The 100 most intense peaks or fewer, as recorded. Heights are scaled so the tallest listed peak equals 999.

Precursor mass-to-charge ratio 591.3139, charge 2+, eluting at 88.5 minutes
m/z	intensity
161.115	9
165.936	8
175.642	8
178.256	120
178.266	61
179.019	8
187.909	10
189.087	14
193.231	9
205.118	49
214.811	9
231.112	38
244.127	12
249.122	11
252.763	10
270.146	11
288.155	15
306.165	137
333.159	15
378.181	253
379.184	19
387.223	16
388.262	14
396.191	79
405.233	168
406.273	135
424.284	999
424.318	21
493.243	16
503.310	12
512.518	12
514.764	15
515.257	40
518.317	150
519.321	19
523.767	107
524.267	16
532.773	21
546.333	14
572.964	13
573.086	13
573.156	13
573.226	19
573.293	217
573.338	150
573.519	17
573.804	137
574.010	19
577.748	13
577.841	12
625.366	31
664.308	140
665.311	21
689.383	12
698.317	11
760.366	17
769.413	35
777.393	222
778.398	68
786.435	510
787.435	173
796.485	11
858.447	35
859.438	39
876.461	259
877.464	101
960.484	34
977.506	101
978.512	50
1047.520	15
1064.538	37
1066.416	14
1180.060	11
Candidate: FTFPGNLVTSV
Confidence: 99%
Elemental formula: C56H84N12O16
Backbone bonds with an ion: 8 of 10
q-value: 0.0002
Taxon: Homo sapiens
Order taken from the database: F1-T2, G5-N6
Fragment assignments:
| m/z | ion |
|---|---|
| 189.087 | int. TS |
| 205.118 | y2 |
| 231.112 | b2-H2O |
| 249.122 | b2 |
| 288.155 | y3-H2O |
| 306.165 | y3 |
| 378.181 | b3-H2O |
| 379.184 | b3-H2O iso1 |
| 387.223 | y4-H2O |
| 396.191 | b3 |
| 405.233 | y4 |
| 493.243 | b4 |
| 518.317 | y5 |
| 519.321 | y5 iso1 |
| 664.308 | b6 |
| 665.311 | b6 iso1 |
| 689.383 | y7 |
| 760.366 | b7-NH3 |
| 769.413 | y8-NH3 |
| 777.393 | b7 |
| 778.398 | b7 iso1 |
| 786.435 | y8 |
| 787.435 | y8 iso1 |
| 858.447 | b8-H2O |
| 859.438 | b8-NH3 |
| 876.461 | b8 |
| 877.464 | b8 iso1 |
| 960.484 | b9-NH3 |
| 977.506 | b9 |
| 978.512 | b9 iso1 |
| 1047.520 | b10-NH3 |
| 1064.538 | b10 |

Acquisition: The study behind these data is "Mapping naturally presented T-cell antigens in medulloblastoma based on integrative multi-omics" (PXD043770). Biological source: Homo sapiens. Sample conditions: material: brain tumor tissue; clinical group: medulloblastoma; extract: HLA class I immunoprecipitation (W6/32). Undigested sample; no protease applied. Fragment spectra were generated by CID and measured on Orbitrap Fusion Lumos.